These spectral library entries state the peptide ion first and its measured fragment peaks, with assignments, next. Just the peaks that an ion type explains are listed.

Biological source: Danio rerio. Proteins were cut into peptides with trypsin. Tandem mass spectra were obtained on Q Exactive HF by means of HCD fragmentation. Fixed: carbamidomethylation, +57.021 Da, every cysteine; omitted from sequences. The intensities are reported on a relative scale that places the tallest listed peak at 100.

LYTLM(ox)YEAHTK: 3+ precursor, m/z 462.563
136.076 100 <immonium Y>
187.144 52 <internal TL-CO>
249.160 49 <a2>
748.364 35 <y6>
895.400 28 <y7>
456.256 19 <y4>
831.401 18 <y7-CH4SO>
585.305 14 <y5>
215.139 14 <internal TL>
248.161 13 <y2>
277.155 11 <b2>
448.202 11 <y7++>
129.102 10 <y1-H2O>
110.072 10 <immonium H>
385.221 9 <y3>
265.119 8 <internal YT>
237.124 8 <internal YT-CO>
504.745 7 <y8++>
360.194 7 <b3-H2O>
416.204 7 <y7-CH4SO++>
555.268 7 <y9++>
523.271 6 <y9-CH4SO++>
147.113 6 <y1>
378.202 6 <b3>
877.384 6 <y7-H2O>
567.290 5 <y5-H2O>
944.484 5 <y8-CH4SO>
247.107 5 <internal YT-H2O>
730.351 5 <y6-H2O>
1008.480 5 <y8>
197.129 4 <internal TL-H2O>
130.086 4 <y1-NH3>
367.207 4 <y3-H2O>
362.174 4 <internal TLM(ox)>
261.126 4 <internal LM(ox)>
439.197 4 <y7-H2O++>
438.246 4 <y4-H2O>
209.103 4 <internal AH>
627.792 3 <y10-H2O++>
472.747 3 <y8-CH4SO++>
546.262 3 <y9-H2O++>
How sure: 99%